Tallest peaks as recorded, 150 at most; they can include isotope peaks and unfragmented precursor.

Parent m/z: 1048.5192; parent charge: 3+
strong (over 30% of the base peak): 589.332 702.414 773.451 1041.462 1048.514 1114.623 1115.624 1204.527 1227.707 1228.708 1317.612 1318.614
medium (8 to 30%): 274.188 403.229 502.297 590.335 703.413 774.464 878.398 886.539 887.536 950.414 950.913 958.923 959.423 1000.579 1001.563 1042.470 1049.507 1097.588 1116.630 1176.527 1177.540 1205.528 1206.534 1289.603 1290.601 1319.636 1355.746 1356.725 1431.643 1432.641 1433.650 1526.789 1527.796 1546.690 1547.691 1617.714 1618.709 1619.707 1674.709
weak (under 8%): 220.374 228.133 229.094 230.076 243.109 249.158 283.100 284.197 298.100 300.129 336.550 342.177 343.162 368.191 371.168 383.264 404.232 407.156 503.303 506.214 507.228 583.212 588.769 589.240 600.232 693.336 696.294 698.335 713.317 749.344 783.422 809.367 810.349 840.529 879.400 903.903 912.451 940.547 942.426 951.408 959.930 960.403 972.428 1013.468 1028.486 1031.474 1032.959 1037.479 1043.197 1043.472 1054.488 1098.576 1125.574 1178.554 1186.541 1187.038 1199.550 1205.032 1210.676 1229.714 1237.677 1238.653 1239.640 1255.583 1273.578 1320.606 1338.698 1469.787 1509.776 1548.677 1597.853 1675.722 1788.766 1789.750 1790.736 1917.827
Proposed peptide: AGYDVSREYYINDAGNQINNLALSVEVR
Confidence in the match: near certain, 99%
Next best: -
Modified residues: none; Calculated mass: 3142.5320 Da; Error: +1.2 ppm; Share of listed intensity explained: 76%; Protein: Arginine--tRNA ligase (argS, A0ABN3ZG68); Protein's organism: Bacillus atrophaeus; Precursor neutral mass: 3142.536 Da
Peaks accounted for: 228.133 -> IN internal; 229.094 -> NN internal; 230.076 -> ND internal; 243.109 -> NQ internal; 274.188 -> y2; 300.129 -> GNQ internal; 342.177 -> INN internal; 343.162 -> IND internal; 371.168 -> AGNQ internal; 403.229 -> y3; 404.232 -> y3 iso1; 407.156 -> b4; 502.297 -> y4; 503.303 -> y4 iso1; 506.214 -> b5; 589.332 -> y5; 590.335 -> y5 iso1; 702.414 -> y6; 703.413 -> y6 iso1; 749.344 -> b7; 773.451 -> y7; 809.367 -> b14^2; 878.398 -> b8; 879.400 -> b8 iso1; 886.539 -> y8; 887.536 -> y8 iso1; 950.414 -> b17-NH3^2; 950.913 -> b17-NH3^2 iso1; 951.408 -> b17-NH3^2 iso2; 958.923 -> b17^2; 959.423 -> b17^2 iso1; 959.930 -> b17^2 iso2; 1000.579 -> y9; 1013.468 -> a9; 1041.462 -> b9; 1042.470 -> b9 iso1; 1043.472 -> b9 iso2; 1048.514 -> prec^3; 1097.588 -> y10-NH3; 1114.623 -> y10; 1115.624 -> y10 iso1; 1116.630 -> y10 iso2; 1176.527 -> a10; 1177.540 -> a10 iso1; 1178.554 -> a10 iso2; 1204.527 -> b10; 1205.528 -> b10 iso1; 1206.534 -> b10 iso2; 1210.676 -> y11-NH3; 1227.707 -> y11; 1228.708 -> y11 iso1; 1229.714 -> y11 iso2; 1317.612 -> b11; 1318.614 -> b11 iso1; 1355.746 -> y12; 1431.643 -> b12; 1432.641 -> b12 iso1; 1433.650 -> b12 iso2; 1469.787 -> y13; 1509.776 -> y14-NH3; 1546.690 -> b13; 1547.691 -> b13 iso1; 1597.853 -> y15; 1617.714 -> b14; 1618.709 -> b14 iso1; 1619.707 -> b14 iso2; 1788.766 -> b16

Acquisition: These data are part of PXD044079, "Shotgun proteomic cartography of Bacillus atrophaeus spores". The sample analysed here came from Bacillus atrophaeus ATCC 9372. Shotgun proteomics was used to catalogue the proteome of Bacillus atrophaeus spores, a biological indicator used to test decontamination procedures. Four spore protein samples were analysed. Spore proteins briefly migrated on SDS-PAGE, excised as a single band, trypsin digested, and analysed by LC-MS/MS on a Q Exactive HF. Recorded for this sample: strain: ATCC 9372; material: spores; extract: SDS-PAGE single band, trypsin digest. Enzymatic digestion was performed using trypsin. Acquisition was done on Q Exactive HF.